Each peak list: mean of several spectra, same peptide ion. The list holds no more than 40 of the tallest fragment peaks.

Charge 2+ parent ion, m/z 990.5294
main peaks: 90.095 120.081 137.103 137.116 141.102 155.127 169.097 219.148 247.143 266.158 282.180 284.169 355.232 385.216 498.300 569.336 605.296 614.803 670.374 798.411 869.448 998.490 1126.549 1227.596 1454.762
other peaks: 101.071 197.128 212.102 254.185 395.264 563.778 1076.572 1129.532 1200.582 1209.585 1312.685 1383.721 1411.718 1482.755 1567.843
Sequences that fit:
  VFANR(+10)AEAEQTLAALTEK(+8) (confidence 0.99)
Formula: C73[13C]12H140N18[15N]6O29
Explained intensity: 56%
Cleavages seen: 11 of 17
Protein: UPF0381 protein YfcZ (yfcZ, P0AD33)
Protein positions: 33-50
Taxon: Escherichia coli
Peak annotations: 101.07: Imm-Q; 120.08: Imm-F; 137.12: y1-18; 155.13: y1; 219.15: a2; 247.14: b2; 266.16: y2-18; 284.17: y2; 385.22: y3; 498.30: y4; 563.78: b10^2; 569.34: y5; 605.30: b11-18^2; 798.41: b7; 869.45: b8; 998.49: b9; 1126.55: b10; 1209.59: b11-18; 1227.60: b11; 1383.72: a13; 1411.72: b13; 1454.76: a14; 1482.76: b14

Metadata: In terms of species, the sample is from Escherichia coli. Fragmentation: HCD.